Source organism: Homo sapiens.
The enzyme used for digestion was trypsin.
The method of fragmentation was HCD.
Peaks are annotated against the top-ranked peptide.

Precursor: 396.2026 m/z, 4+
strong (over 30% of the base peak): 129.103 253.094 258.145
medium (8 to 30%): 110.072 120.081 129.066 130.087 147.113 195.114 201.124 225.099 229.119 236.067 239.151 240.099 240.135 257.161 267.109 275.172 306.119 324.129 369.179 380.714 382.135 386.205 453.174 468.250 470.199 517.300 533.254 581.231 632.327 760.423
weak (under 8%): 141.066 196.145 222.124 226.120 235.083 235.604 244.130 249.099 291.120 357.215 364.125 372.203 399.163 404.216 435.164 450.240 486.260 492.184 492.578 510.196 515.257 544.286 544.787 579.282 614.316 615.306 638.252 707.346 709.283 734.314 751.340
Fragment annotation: y1 147.113; y2 275.172; y3 404.216; y4 517.300; y5 632.327; y6 760.423; y6²⁺ 380.714; b3 324.129; b4 453.174; b5 581.231; b5²⁺ 291.120; b9²⁺ 533.254; y1-H2O 129.103; y1-NH3 130.087; y2-H2O 257.161; y2-NH3 258.145; y3-H2O 386.205; y5-H2O 614.316; y5-NH3 615.306; y6-NH3²⁺ 372.203; b3-H2O 306.119; b4-H2O 435.164; internal IKD 357.215; internal DHE-H2O 364.125; internal DHE 382.135; internal KDLE 486.260; internal DHEQ 510.196; imm H 110.072
Top candidate: ADHEQQIKDLEQK
Match confidence: 99%
Molecular formula: C66H108N20O25 | Monoisotopic mass: 1580.7794 Da | Precursor mass error: +1.2 ppm | Stretches of unproven order: A1-H3, Q6-I7